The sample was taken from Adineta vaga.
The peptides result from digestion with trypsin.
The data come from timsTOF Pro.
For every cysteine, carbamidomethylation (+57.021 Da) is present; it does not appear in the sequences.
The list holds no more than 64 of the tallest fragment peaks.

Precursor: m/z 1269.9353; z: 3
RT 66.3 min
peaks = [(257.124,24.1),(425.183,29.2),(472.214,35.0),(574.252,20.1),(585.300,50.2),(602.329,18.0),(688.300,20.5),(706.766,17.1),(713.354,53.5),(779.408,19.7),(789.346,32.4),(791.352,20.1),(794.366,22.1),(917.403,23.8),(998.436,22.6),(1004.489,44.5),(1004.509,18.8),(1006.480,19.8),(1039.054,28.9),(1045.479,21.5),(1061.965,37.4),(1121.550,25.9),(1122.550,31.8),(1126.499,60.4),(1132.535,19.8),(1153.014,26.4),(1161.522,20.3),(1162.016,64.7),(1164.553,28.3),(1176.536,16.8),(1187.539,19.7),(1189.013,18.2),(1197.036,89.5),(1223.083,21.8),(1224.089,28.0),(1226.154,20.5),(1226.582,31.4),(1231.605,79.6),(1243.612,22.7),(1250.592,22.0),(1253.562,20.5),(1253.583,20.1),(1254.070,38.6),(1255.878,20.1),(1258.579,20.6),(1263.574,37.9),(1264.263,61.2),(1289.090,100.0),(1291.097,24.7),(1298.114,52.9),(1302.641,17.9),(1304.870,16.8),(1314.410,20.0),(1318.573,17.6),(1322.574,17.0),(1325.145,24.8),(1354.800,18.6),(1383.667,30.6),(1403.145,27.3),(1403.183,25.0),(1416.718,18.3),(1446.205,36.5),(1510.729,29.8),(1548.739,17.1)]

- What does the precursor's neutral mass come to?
  Evaluating 3 × (m/z − 1.00728) gives 3806.784 Da.

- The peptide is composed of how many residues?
  It contains 32 residues.

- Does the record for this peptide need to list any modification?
  No, there is none to report.

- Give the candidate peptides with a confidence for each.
  SQQQLQYQQVALAAQQQHYPFYNQQTNQQGQN
Certainty: 99%

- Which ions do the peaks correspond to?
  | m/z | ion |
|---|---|
| 1289.09 | y22²⁺ |
| 1197.04 | y20²⁺ |
| 1231.61 | b10 |
| 1264.26 | parent-NH3³⁺ |
| 713.35 | b6 |
| 585.30 | b5 |
| 1004.49 | b8 |
| 1061.97 | y17²⁺ |
| 1446.21 | b24²⁺ |
| 472.21 | b4 |
| 789.35 | y7 |
| 425.18 | int. FYN |
| 1153.01 | y19-NH3²⁺ |
| 1121.55 | b19²⁺ |
| 1325.15 | b22²⁺ |
| 257.12 | int. QQ |
| 917.40 | y8 |
| 1243.61 | b21²⁺ |
| 1045.48 | y9 |
| 688.30 | y6 |
| 1161.52 | y19²⁺ |
| 574.25 | y5 |
| 1253.58 | y21²⁺ |
| 1132.54 | b9 |
| 1302.64 | b11 |
| 1322.57 | y11 |

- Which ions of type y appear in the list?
  y5, y6, y7, y8, y9, y11, y17, y19, y20, y21 and y22.

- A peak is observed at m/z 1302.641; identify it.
  Peak at m/z 1302.641, assigned b11: the first 11 residues (SQQQLQYQQVA), charge 1+.

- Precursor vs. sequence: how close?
  Calculated m/z: 1269.9335; error: +1.4 ppm.

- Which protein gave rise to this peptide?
  RRM domain-containing protein (EDS130_LOCUS15345, A0A814HHZ3, Adineta ricciae), residues 332 to 363; it is shared, with other genes numbering 6.